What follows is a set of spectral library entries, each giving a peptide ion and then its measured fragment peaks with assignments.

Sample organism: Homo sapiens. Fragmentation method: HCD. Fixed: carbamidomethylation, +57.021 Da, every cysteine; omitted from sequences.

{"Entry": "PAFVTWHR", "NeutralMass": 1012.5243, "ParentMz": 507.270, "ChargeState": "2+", "m_z": [916.48, 900.49, 845.44, 753.42, 735.42, 698.38, 696.40, 688.10, 654.35, 599.31, 595.34, 571.29, 499.26, 498.26, 475.65, 472.22, 452.35, 440.14, 424.23, 423.22, 417.25, 414.22, 395.23, 387.24, 316.17, 312.18, 301.13, 295.15, 294.18, 288.14, 284.10, 272.18, 271.18, 271.15, 268.57, 261.16, 252.15, 246.18, 242.11, 233.17, 233.14, 227.18, 219.15, 219.11, 215.14, 205.10, 201.12, 199.18, 194.06, 191.12, 187.14, 187.09, 185.17, 183.11, 175.12, 173.13, 170.06, 169.10, 166.06, 159.09, 158.09, 157.13, 147.11, 145.71, 141.10, 136.08, 132.08, 130.09, 130.07, 129.10, 128.11, 120.08, 119.05, 118.63, 116.07, 112.09, 110.07], "i": [14.9, 4.0, 34.0, 22.8, 7.4, 31.7, 3.8, 2.0, 2.0, 31.7, 2.1, 3.3, 3.0, 14.1, 1.9, 1.8, 2.2, 1.9, 2.3, 2.0, 2.5, 1.8, 14.1, 4.0, 21.0, 7.5, 7.8, 3.7, 2.7, 2.3, 4.2, 1.6, 1.7, 1.7, 1.4, 9.0, 8.6, 1.8, 2.1, 47.9, 1.8, 2.4, 7.6, 2.2, 2.2, 2.3, 7.3, 3.8, 1.2, 1.9, 7.5, 2.0, 1.5, 1.6, 36.4, 8.9, 1.3, 54.0, 2.1, 4.2, 4.2, 1.9, 9.0, 1.2, 52.5, 10.2, 1.9, 6.2, 4.0, 17.4, 1.1, 100.0, 1.1, 1.0, 2.2, 1.6, 18.9], "annotation": ["y_7", "", "y_6", "", "", "y_5", "", "", "", "y_4", "", "", "", "y_3", "", "", "", "", "", "y_6²⁺", "", "y_6-H2O²⁺", "", "", "b_3", "y_2", "", "y_2-NH3", "", "int(TW)", "", "", "", "", "", "", "", "", "", "", "", "", "", "int(AF)", "", "", "int(VT)", "", "", "int(AF-CO)", "", "", "", "int(VT-H2O)", "y_1", "int(VT-CO)", "", "b_2", "", "W immonium", "y_1-NH3", "", "", "", "a_2", "", "", "", "", "", "", "F immonium", "", "", "", "R-NH3 immonium", "H immonium"]}
Confidence in the match: 0.99

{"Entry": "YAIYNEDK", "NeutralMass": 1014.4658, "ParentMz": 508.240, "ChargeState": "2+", "m_z": [852.41, 816.40, 781.37, 775.41, 771.48, 770.47, 764.35, 757.40, 745.29, 741.36, 740.37, 709.42, 668.29, 664.84, 664.35, 658.40, 657.39, 651.26, 646.38, 646.21, 644.30, 643.32, 640.37, 639.38, 637.83, 635.27, 612.36, 611.36, 585.22, 529.33, 526.33, 525.33, 522.18, 520.24, 517.33, 505.22, 505.16, 488.19, 487.57, 486.91, 470.19, 448.94, 430.93, 411.24, 407.15, 395.19, 391.18, 390.13, 388.29, 373.17, 371.18, 370.69, 364.94, 359.12, 357.18, 355.71, 348.19, 346.93, 333.21, 330.95, 329.18, 314.69, 312.18, 303.17, 296.12, 278.11, 277.15, 275.21, 270.18, 262.14, 249.16, 245.07, 244.13, 244.09, 242.19, 241.08, 239.10, 235.11, 226.12, 217.08, 216.10, 213.16, 207.11, 197.13, 185.16, 182.08, 175.12, 162.09, 157.13, 147.11, 147.04, 136.08, 130.09, 130.05, 129.10, 119.05, 115.05], "i": [39.6, 1.0, 73.4, 1.4, 1.5, 1.2, 1.5, 1.2, 1.1, 1.3, 1.3, 1.1, 61.4, 1.5, 2.3, 1.4, 3.3, 3.1, 4.1, 2.4, 2.7, 3.7, 5.8, 1.4, 4.2, 3.3, 3.4, 2.4, 1.1, 12.6, 1.1, 1.0, 5.1, 2.4, 1.5, 25.3, 1.5, 5.4, 1.0, 1.2, 1.3, 7.2, 2.3, 3.4, 3.9, 2.9, 10.7, 1.1, 1.0, 7.6, 3.1, 3.9, 2.5, 3.6, 2.4, 1.3, 3.2, 4.1, 3.2, 3.0, 2.4, 2.4, 3.1, 1.5, 6.5, 6.2, 2.3, 2.5, 1.4, 13.9, 5.9, 1.1, 1.1, 13.4, 1.1, 1.5, 1.1, 48.7, 1.1, 1.5, 1.5, 9.1, 72.1, 2.3, 11.2, 7.5, 4.7, 1.3, 3.2, 9.5, 1.5, 100.0, 4.7, 1.3, 14.8, 4.6, 3.3], "annotation": ["y_7", "", "y_6", "", "", "", "y_6-NH3", "", "", "", "", "", "y_5", "", "", "", "", "y_5-NH3", "", "", "", "", "", "", "", "", "", "", "", "", "", "", "int(YNED)", "int(IYNE)", "", "y_4", "", "y_4-NH3", "", "", "", "", "", "", "int(YNE)", "", "y_3", "", "", "y_3-H2O", "", "", "", "int(NED)", "", "", "b_3", "", "", "", "", "", "", "", "", "int(YN)", "int(IY)", "", "", "y_2", "int(IY-CO)", "int(ED)", "y_2-H2O", "int(NE)", "", "", "", "b_2", "", "int(ED-CO)", "int(NE-CO)", "", "a_2", "", "", "", "", "", "", "y_1", "", "Y immonium", "y_1-NH3", "", "y_1-H2O", "", ""]}
Confidence in the match: 0.99

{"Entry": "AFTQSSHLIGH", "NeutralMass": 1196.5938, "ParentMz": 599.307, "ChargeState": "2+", "m_z": [1043.56, 1042.54, 1025.53, 1024.86, 985.51, 979.50, 878.45, 872.44, 861.43, 860.45, 854.43, 844.45, 824.43, 767.41, 759.35, 750.39, 741.34, 731.37, 663.36, 654.32, 649.34, 636.30, 627.33, 626.34, 595.32, 593.33, 590.80, 590.30, 583.36, 582.30, 576.33, 563.79, 554.78, 541.25, 538.30, 523.23, 507.98, 497.00, 490.25, 481.25, 473.74, 463.73, 439.73, 439.27, 431.22, 430.72, 430.21, 425.22, 386.70, 385.04, 375.70, 338.19, 326.18, 320.16, 319.18, 315.04, 312.13, 303.48, 302.15, 294.95, 284.01, 273.03, 251.15, 249.13, 231.11, 230.11, 226.12, 225.10, 219.11, 213.10, 212.10, 201.09, 195.09, 191.13, 191.12, 191.10, 190.80, 175.12, 168.47, 167.09, 156.08, 139.49, 129.88, 129.10, 120.08, 119.08, 110.07], "i": [12.2, 10.9, 4.2, 3.9, 12.7, 54.1, 16.5, 16.5, 19.7, 3.9, 3.7, 4.6, 12.0, 14.9, 9.9, 59.9, 5.6, 4.1, 29.5, 16.5, 3.9, 3.4, 3.6, 4.1, 10.0, 3.4, 15.7, 15.4, 3.4, 3.8, 16.1, 17.8, 5.0, 5.3, 17.9, 4.3, 3.1, 6.4, 67.4, 25.4, 3.2, 16.3, 5.1, 18.9, 12.4, 3.5, 4.6, 14.6, 2.5, 2.7, 4.1, 4.3, 24.2, 16.5, 12.2, 10.9, 4.8, 2.7, 10.3, 19.1, 3.7, 2.7, 3.3, 3.9, 4.8, 23.4, 2.2, 2.6, 56.0, 78.9, 2.3, 2.0, 6.0, 4.2, 100.0, 3.8, 1.9, 6.2, 2.0, 3.5, 85.1, 1.5, 1.5, 5.2, 60.0, 6.3, 35.1], "annotation": ["", "b_10", "", "", "b_9", "y_9", "y_8", "b_8", "y_8-NH3", "y_8-H2O", "b_8-H2O", "", "", "", "b_7", "y_7", "b_7-H2O", "", "y_6", "", "", "", "", "", "", "", "precursor-NH3²⁺", "precursor-H2O²⁺", "", "", "y_5", "y_10²⁺", "y_10-H2O²⁺", "", "", "", "", "", "y_9²⁺", "y_9-H2O²⁺", "", "", "y_8²⁺", "y_4", "y_8-NH3²⁺", "y_8-H2O²⁺", "b_4-H2O", "int(SSHL)", "", "", "y_7²⁺", "int(SHL)", "y_3", "b_3", "", "", "int(SSH)", "", "b_3-H2O", "", "", "", "int(HL)", "int(FT)", "int(FT-H2O)", "int(TQ)", "", "int(SH)", "b_2", "y_2", "int(TQ-H2O)", "", "y_2-H2O", "", "a_2", "", "", "", "", "", "y_1", "", "", "", "F immonium", "", "H immonium"]}
Confidence in the match: 0.99